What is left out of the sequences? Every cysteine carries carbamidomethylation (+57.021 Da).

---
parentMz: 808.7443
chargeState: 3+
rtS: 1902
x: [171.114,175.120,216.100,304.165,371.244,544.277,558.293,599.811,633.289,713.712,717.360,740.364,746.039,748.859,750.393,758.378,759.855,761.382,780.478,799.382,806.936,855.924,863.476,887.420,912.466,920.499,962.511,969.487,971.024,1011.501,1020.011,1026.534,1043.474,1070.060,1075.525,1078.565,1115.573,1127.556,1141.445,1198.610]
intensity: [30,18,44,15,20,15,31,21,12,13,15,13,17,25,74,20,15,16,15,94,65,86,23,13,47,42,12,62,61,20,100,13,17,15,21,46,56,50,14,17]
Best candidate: GISQTNLITTVT(ph)PEKKAEEER
Match confidence: 0.99
Modifications: phosphorylation on T12
Calculated mass: 2423.1945 Da
Error: +6.8 ppm
Cleavages seen: 12 of 20
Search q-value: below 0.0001
Measured neutral mass: 2423.211 Da
Residues whose order the peaks leave open: G1-I2, S3-Q4, T10-T12, P13-K15, A17-E19
Matched peaks: y17++ = 1020.01, y13++ = 799.38, y14++ = 855.92, y13-H3PO4++ = 750.39, y14-H3PO4++ = 806.94, y16++ = 969.49, y17-H3PO4++ = 971.02, y9 = 1115.57, y19++ = 1127.56, y15++ = 912.47, y19-H3PO4++ = 1078.57, internal SQ = 216.10, y16-H3PO4++ = 920.50, y9++ = 558.29, b2 = 171.11, y12++ = 748.86, y15-H3PO4++ = 863.48, y10-H3PO4++ = 599.81, y18-NH3++ = 1075.53, y17-NH3++ = 1011.50, y1 = 175.12, y10-H3PO4 = 1198.61, y6 = 761.38, y2 = 304.17, y5 = 633.29

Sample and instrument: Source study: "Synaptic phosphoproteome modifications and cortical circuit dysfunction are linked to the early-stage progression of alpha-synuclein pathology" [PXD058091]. The sample material stems from Mus musculus. Experimental condition: strain: C57; material: sensorimotor cortex homogenate; treatment: alpha-synuclein preformed fibrils; time: 3 months post-injection; extract: phosphopeptide enrichment (PolyMAC). Proteolysis: trypsin. The instrument in this experiment was Orbitrap Fusion Lumos; ions were fragmented by HCD.